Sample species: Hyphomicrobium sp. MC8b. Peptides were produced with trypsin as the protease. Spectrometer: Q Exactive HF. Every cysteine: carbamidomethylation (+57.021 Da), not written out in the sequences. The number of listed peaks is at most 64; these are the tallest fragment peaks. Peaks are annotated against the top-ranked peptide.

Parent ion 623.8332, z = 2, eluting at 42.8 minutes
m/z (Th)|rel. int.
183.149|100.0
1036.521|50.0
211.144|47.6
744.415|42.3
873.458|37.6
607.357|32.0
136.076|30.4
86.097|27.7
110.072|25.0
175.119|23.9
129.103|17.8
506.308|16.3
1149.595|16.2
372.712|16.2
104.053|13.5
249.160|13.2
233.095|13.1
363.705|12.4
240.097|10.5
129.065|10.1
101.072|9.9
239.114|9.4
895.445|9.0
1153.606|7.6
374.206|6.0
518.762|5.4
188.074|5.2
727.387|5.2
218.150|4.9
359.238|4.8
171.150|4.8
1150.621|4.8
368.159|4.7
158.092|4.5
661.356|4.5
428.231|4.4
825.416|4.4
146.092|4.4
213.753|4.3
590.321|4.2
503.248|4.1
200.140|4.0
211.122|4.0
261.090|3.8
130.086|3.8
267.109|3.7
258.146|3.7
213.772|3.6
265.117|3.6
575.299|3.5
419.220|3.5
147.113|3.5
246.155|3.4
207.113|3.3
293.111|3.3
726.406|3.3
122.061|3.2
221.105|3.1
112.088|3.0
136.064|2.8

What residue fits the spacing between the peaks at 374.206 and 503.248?
The match is glutamate (E): gap 129.042, residue mass 129.043.

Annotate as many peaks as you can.
y1 +R (175.119), y2 +A (246.155), y3 +L (359.238), y4 +F (506.308), y5 +T (607.357), y6 +H (744.415), y6 2+ (372.712), y7 +E (873.458), y8 +Y (1036.521), y8 2+ (518.762), y9 +L (1149.595), y9 2+ (575.299), b2 +PL (211.144), b3 +Y (374.206), b4 +E (503.248), y1-NH3 (158.092), y5-NH3 (590.321), y6-H2O (726.406), y6-NH3 (727.387), y6-H2O 2+ (363.705), y7-H2O 2+ (428.231), a2 (183.149), int(HT-H2O) (221.105), int(HT) (239.114), int(YE-CO) (265.117), int(EH) (267.109), int(YE) (293.111), int(EHT) (368.159), immonium L/I (86.097), immonium H (110.072), immonium R-NH3 (112.088), immonium Y (136.076)

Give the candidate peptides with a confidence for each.
PLYEHTFLAR (0.99)